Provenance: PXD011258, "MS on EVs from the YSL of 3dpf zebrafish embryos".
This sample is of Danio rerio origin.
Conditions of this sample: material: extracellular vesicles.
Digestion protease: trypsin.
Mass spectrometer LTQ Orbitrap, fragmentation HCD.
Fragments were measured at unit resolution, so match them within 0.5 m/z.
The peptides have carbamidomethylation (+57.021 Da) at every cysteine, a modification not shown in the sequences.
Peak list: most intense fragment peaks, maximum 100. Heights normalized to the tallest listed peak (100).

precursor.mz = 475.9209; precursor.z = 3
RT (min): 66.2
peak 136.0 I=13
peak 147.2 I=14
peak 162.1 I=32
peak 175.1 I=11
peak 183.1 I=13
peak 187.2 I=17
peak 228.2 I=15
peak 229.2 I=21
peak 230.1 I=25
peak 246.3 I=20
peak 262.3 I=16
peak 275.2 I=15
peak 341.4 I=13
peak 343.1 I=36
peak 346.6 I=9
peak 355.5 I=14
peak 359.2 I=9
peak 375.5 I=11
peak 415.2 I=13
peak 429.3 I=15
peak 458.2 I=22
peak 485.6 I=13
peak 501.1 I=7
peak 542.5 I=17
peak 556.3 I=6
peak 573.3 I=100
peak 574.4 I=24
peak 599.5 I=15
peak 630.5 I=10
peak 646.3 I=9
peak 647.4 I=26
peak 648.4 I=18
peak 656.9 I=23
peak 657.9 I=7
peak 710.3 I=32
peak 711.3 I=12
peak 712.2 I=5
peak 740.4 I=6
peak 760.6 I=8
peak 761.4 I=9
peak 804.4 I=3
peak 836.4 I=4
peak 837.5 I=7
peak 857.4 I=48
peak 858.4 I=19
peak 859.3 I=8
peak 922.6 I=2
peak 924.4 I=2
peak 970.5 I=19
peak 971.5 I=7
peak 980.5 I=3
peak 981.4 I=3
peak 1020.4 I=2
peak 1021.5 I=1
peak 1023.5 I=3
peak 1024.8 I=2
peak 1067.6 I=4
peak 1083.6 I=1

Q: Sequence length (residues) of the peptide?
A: The peptide is 12 residues long.

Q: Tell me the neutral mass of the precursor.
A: A neutral mass of 1424.741 Da follows from (m/z − 1.00728) × 3.

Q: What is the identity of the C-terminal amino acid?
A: That is arginine (R).

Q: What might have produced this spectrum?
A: {"IDNLIFHPTEAR": "near certain, 99%"}

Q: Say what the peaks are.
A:
573.3 y5
857.4 y7
343.1 b3
710.3 y6
574.4 y5 M+1
656.9 y11²⁺
458.2 y4-H2O
246.3 y2
970.5 y8
858.4 y7 M+1
542.5 y9²⁺
429.3 y7²⁺
599.5 y10²⁺
228.2 y2-H2O
355.5 y6²⁺
485.6 y8²⁺
711.3 y6 M+1
175.1 y1
346.6 y6-H2O²⁺
971.5 y8 M+1
556.3 y5-NH3
836.4 b7-NH3
1083.6 y9

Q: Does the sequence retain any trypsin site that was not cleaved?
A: Zero missed sites.

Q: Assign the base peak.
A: m/z 573.3 is y5: the last 5 residues (PTEAR), charge 1+.

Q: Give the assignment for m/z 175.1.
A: The ion observed at m/z 175.1 is y1. It represents the last residue (R), charge 1+.

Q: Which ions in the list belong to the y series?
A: y1, y2, y5, y6, y7, y8, y9, y10 and y11.